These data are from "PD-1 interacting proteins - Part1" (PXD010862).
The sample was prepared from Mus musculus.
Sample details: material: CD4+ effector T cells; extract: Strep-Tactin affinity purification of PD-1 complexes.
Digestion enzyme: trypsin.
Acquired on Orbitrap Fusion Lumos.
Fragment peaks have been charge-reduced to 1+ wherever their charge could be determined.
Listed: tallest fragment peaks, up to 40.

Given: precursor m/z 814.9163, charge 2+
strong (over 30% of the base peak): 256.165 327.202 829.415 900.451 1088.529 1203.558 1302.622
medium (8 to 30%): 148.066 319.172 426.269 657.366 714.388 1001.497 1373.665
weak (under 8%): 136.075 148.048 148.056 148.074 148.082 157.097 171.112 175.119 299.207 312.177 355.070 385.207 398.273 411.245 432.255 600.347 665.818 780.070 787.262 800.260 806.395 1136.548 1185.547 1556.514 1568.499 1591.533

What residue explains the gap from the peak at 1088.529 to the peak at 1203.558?
Here the gap is 115.029, a match for aspartate (D) with its residue mass of 115.027.

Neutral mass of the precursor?
1627.818 Da, which is the difference m/z − 1.00728 multiplied by 2.

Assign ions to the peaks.
y1 +R at 175.119 | y3 +GS at 319.172 | y4 +L at 432.255 | y6 +PA at 600.347 | y7 +G at 657.366 | y8 +G at 714.388 | y9 +N[+0.9840] at 829.415 | y10 +A at 900.451 | y11 +T at 1001.497 | y12 +S at 1088.529 | y13 +D at 1203.558 | y14 +V at 1302.622 | y15 +A at 1373.665 | b2 +GV at 157.097 | b3 +V at 256.165 | b4 +A at 327.202 | b5 +V at 426.269 | y13-18 at 1185.547 | a4 at 299.207 | a5 at 398.273 | p-17(2+) at 806.395 | VA internal at 171.112 | VAVD internal at 385.207

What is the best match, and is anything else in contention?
{"GVVAVDSTAN[+0.9840]GGPALGSR": 0.99}

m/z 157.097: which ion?
The annotation at m/z 157.097 is b2, which stands for the first 2 residues (GV), charge 1+.

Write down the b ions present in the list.
b2, b3, b4 and b5.

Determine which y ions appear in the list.
y1, y3, y4, y6, y7, y8, y9, y10, y11, y12, y13, y14 and y15.